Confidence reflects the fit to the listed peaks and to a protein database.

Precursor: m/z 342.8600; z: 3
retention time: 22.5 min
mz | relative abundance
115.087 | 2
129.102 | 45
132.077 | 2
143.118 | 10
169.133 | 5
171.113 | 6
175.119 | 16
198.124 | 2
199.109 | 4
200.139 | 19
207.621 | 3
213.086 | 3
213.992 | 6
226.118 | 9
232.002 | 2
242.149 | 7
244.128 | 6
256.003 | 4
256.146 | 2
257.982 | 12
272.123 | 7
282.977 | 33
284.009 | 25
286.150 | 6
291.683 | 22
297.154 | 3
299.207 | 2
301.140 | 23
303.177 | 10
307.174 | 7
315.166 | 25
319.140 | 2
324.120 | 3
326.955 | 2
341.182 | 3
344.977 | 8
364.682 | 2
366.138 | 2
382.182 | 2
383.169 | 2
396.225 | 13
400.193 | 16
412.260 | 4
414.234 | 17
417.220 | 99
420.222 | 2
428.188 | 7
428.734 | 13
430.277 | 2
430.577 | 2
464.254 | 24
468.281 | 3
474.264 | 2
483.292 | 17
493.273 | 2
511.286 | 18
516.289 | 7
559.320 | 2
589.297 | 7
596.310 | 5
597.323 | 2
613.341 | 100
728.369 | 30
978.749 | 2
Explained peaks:
613.341,y5
417.220,y3
728.369,y6
315.166,internal-AKD
464.254,y8^2+
200.139,internal-AK
511.286,b5
483.292,a5
414.234,b4
400.193,y3-NH3
175.119,y1
396.225,b4-H2O
428.734,y7^2+
303.177,y2
143.118,a2
516.289,y4
307.174,y5^2+
244.128,internal-KD
286.150,y2-NH3
171.113,b2
596.310,y5-NH3
199.109,b4-NH3^2+
213.086,internal-DP
207.621,b4^2+
341.182,internal-KDP
299.207,b3
420.222,y7-NH3^2+
493.273,b5-H2O
256.146,b5^2+
364.682,y6^2+
Rank 1: VAKDPVNQR
Assignment confidence: confident, 99%
Precursor error: -3.5 ppm | Explained intensity: 65% | Backbone bonds with an ion: 8 of 8

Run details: Species: Homo sapiens. MS/MS fragmentation: HCD.